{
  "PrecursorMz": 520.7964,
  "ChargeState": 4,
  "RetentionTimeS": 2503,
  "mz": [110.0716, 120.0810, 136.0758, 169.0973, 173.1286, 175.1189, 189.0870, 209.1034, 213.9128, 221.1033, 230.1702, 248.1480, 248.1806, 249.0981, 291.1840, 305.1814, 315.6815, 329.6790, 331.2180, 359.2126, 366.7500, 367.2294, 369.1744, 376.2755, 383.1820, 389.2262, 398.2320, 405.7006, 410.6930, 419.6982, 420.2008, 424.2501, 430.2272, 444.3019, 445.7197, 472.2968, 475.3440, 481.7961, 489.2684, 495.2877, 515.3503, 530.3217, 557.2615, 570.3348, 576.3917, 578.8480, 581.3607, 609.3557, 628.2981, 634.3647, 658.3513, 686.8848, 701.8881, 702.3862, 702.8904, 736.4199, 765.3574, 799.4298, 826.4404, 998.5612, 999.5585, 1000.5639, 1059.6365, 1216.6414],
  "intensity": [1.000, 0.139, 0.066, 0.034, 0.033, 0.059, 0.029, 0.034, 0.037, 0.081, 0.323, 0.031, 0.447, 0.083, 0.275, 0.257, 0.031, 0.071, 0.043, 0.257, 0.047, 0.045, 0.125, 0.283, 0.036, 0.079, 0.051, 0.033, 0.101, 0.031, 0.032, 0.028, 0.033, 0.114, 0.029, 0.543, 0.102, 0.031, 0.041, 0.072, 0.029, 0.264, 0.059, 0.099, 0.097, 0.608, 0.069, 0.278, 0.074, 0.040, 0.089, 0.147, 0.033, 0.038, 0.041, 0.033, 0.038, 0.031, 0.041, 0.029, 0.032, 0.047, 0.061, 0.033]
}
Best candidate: (+229.16)-EIHVSEPPTETVRK(+229.16)
Probability: 0.99
PTMs: a TMT 6/10/11-plex tag on the N-terminus and a TMT 6/10/11-plex tag on K14
Formula: C86[13C]8H156N22[15N]2O28
Mass error: -7.9 ppm
Share of listed intensity explained: 62%
Protein's organism: Equus caballus
Observed mass: 2079.156 Da
Order taken from the database: T9-E10, T11-R13
Matched peaks:
- 110.0716: imm. H
- 578.8480: y8^2
- 472.2968: b2
- 230.1702: intact tag
- 376.2755: y1
- 609.3557: b3
- 530.3217: y7^2
- 305.1814: b3^2
- 359.2126: b1
- 686.8848: y10^2
- 444.3019: a2
- 570.3348: y8-NH3^2
- 389.2262: b5-H2O^2
- 581.3607: a3
- 1059.6365: y7
- 398.2320: b5^2
- 366.7500: y4^2
- 331.2180: a1
- 634.3647: y9-H2O^2
- 736.4199: y11^2
- 481.7961: y6^2
- 515.3503: y2-NH3

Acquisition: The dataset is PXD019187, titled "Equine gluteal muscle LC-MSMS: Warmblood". Species: Equus caballus. Proteins were digested with trypsin. Data were collected on Q Exactive HF.